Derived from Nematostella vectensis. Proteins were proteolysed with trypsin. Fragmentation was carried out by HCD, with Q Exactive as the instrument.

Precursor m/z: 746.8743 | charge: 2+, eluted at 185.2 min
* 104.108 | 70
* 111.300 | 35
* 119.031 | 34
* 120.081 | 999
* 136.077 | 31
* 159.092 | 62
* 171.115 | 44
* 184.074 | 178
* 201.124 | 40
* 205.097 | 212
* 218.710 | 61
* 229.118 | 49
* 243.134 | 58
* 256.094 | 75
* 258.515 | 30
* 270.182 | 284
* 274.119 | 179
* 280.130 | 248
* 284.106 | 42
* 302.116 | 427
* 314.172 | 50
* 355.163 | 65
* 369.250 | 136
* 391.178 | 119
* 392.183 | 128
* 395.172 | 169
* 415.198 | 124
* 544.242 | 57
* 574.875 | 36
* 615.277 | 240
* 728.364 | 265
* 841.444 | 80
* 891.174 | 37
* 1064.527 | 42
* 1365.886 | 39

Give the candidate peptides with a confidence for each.
DWIEALLGESVFGG 99%

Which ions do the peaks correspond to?
280.130 y(3) +FGG
302.116 b(2) +DW
415.198 b(3) +I
544.242 b(4) +E
615.277 b(5) +A
728.364 b(6) +L
841.444 b(7) +L
284.106 b(2)-H2O
274.119 a(2)
171.115 int LG
205.097 int FG
243.134 int IE
314.172 int IEA
120.081 immonium F
159.092 immonium W